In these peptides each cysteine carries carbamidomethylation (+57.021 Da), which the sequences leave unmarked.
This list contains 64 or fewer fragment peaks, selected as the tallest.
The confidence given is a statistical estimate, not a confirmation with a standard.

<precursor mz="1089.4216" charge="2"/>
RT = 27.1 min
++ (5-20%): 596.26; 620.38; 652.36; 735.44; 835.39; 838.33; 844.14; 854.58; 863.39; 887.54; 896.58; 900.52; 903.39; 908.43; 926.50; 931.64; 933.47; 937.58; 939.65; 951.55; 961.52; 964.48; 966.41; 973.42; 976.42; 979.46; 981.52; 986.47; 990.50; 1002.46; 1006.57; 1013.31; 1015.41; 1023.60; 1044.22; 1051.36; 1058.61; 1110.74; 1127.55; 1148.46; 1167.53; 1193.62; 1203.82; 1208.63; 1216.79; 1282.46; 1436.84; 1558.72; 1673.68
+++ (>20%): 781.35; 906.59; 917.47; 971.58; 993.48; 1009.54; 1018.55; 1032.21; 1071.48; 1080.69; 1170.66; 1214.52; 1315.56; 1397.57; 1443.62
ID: DTKCDDKTSCADGQTCCR (99%)
Mods: only the fixed ones
Bonds covered: 12 of 17
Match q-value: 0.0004
Protein: Progranulin isoform X1 (GRN, A0A6J0U195)
Protein positions: 464-481
Measured neutral mass: 2176.829 Da
Explained peaks:
ion	m/z
y4	596.26
b5	620.38
b6	735.44
y6	781.35
a7	835.39
b7	863.39
y15^2	917.47
b8	964.48
y16^2	981.52
y17^2	1032.21
b9	1051.36
parent-H2O^2	1080.69
y9	1127.55
y10	1214.52
b11	1282.46
y11	1315.56
b12	1397.57
y12	1443.62
y13	1558.72
y14	1673.68

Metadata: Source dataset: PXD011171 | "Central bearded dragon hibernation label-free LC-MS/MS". The sample material stems from Pogona vitticeps. Digestion enzyme: trypsin. The instrument used was Orbitrap Fusion Lumos. The fragment scans are low resolution (about ±0.5 m/z).